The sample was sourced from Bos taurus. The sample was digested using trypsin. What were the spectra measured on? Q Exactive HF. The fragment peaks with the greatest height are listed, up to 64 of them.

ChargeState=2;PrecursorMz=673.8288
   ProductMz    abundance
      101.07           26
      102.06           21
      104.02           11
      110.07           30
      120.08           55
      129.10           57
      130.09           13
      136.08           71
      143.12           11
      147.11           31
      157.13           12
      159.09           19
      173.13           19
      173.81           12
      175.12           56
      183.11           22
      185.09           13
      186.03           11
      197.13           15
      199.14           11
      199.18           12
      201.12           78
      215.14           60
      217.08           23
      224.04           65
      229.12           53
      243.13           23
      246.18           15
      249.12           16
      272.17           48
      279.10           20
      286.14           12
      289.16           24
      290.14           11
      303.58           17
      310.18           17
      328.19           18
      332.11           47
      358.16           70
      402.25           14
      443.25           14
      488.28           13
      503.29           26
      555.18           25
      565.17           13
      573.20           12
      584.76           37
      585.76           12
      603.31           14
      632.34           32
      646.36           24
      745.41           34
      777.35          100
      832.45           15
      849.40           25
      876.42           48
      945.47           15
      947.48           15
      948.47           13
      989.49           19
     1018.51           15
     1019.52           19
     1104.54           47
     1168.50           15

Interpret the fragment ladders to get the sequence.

From precursor m/z 673.8288 and charge 2+, the neutral mass comes to 1345.643 Da.

y ions read from the C-terminal end; the starting point is water plus a proton (19.018):
y1 175.12: +156.10 = R
y2 290.14: +115.02 = D
y4 488.28: +198.14 = maybe V + V
y5 603.31: +115.03 = D
y6 777.35: +174.04 = C(+71.04)
y7 876.42: +99.07 = V
y8 989.49: +113.07 = L/I
Remainder from the last y ion to MH+: 357.16 = an unread stretch

b ions: N-terminus first, starting mass one proton (1.007):
b2 243.13: +242.12 = a gap consistent with E + L/I, or K + N
b3 358.16: +115.03 = D

Result: [gap 242.12]DLVC(pam)D[gap 198.14]DR, incomplete where a mass is shown. L stands for leucine or isoleucine, which have the same mass.

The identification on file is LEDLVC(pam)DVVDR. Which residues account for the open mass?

242.12: LE, 242.127 by calculation
198.14: VV, 198.137 by calculation
The whole peptide comes to 1345.655 Da, against 1345.643 measured.

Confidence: 90%
Peaks accounted for: 175.12 -> y1, 290.14 -> y2, 488.28 -> y4, 603.31 -> y5, 777.35 -> y6, 876.42 -> y7, 989.49 -> y8, 1104.54 -> y9, 243.13 -> b2, 358.16 -> b3, 215.14 -> a2, 328.19 -> internal DLV, 102.06 -> imm E